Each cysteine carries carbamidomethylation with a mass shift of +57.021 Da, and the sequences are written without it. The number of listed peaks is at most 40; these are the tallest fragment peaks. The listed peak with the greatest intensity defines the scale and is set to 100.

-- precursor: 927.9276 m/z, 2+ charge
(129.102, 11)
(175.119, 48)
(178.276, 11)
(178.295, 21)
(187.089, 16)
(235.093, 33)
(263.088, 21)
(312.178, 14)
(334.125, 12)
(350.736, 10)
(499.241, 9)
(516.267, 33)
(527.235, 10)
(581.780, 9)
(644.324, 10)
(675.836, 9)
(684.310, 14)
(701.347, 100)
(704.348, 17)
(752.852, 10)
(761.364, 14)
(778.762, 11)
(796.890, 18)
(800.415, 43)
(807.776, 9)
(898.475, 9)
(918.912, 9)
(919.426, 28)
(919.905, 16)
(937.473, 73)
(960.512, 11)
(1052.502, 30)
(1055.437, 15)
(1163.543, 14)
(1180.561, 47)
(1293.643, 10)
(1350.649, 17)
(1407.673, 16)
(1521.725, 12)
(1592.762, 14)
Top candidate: MMANGGIQDHVGQGFHR
Reliability: very high, 99%
Close rivals: none close
Mods: none
Chemical formula: C77H119N27O23S2
Monoisotopic mass: 1853.8414 Da
Share of listed intensity explained: 77%
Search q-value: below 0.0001
Protein match: Spermatogenesis-associated protein 20 (Spata20, Q80YT5)
Residues: 307-323
Measured neutral mass: 1853.841 Da
Order taken from the database: G14-F15
Peaks accounted for:
175.119,y1+
312.178,y2+
516.267,y4+
644.324,y5+
701.347,y6+
800.415,y7+
937.473,y8+
1052.502,y9+
1180.561,y10+
1293.643,y11+
675.836,y12++
1407.673,y13+
704.348,y13++
1521.725,y14+
761.364,y14++
1592.762,y15+
796.890,y15++
263.088,b2+
334.125,b3+
1055.437,b10+
499.241,y4-NH3+
1163.543,y10-NH3+
581.780,y10-H2O++
752.852,y14-NH3++
235.093,a2+
918.912,p-H2O++

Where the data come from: The sample was obtained from Mus musculus. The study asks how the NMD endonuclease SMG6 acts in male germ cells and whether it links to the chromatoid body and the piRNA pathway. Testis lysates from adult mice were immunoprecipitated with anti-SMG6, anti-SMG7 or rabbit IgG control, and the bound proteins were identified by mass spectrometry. Conditions of this sample: material: chromatoid body from testis; genotype: control (Smg6 floxed, Ngn3-Cre negative); extract: DDX4 immunoprecipitation (chromatoid body isolation). Protease: trypsin. Instrument: LTQ Orbitrap Elite; fragmentation: HCD.